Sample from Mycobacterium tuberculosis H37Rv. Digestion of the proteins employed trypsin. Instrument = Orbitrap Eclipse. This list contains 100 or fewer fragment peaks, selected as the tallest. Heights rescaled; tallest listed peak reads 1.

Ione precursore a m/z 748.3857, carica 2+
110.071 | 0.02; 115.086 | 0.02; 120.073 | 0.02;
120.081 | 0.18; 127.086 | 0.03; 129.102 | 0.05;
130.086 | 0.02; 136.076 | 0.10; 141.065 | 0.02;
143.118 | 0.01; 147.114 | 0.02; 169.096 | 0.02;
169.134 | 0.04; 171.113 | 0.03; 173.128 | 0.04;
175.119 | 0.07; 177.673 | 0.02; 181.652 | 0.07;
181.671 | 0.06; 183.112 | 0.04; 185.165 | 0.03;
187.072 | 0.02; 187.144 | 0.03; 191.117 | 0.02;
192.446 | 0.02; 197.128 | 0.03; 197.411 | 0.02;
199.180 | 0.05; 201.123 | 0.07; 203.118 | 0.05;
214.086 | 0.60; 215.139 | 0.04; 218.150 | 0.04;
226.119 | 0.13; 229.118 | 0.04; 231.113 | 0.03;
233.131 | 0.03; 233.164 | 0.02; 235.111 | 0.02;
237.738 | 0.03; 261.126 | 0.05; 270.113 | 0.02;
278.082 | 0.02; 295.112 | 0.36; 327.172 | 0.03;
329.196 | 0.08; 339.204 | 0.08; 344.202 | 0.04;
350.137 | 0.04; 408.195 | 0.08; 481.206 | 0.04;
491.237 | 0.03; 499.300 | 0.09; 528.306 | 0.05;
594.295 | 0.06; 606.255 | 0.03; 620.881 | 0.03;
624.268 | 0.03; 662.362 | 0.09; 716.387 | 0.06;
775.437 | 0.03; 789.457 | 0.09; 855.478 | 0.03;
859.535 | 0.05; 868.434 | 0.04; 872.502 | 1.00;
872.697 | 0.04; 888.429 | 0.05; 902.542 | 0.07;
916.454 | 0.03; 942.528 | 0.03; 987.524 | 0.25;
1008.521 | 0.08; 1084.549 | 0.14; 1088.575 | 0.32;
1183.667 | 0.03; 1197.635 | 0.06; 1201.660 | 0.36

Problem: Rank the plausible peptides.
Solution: FM(ox)LTDPIYGLGPR
Probability: 99%

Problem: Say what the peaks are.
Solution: 120.08 = imm F, 136.08 = imm Y, 143.12 = internal GL-CO, 171.11 = internal GL, 175.12 = y1, 187.14 = internal LT-CO, 197.13 = internal LT-H2O, 215.14 = internal LT, 231.11 = b2-CH4SO, 233.13 = internal M(ox)L-CO, 261.13 = internal M(ox)L, 295.11 = b2, 329.20 = y3, 408.20 = b3, 491.24 = b4-H2O, 499.30 = y5, 606.26 = b5-H2O, 624.27 = b5, 662.36 = y6, 716.39 = precursor-CH4SO^2, 775.44 = y7, 855.48 = y8-NH3, 872.50 = y8, 987.52 = y9, 1088.58 = y10, 1201.66 = y11

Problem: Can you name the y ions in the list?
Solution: y1, y3, y5, y6, y7, y8, y9, y10 and y11.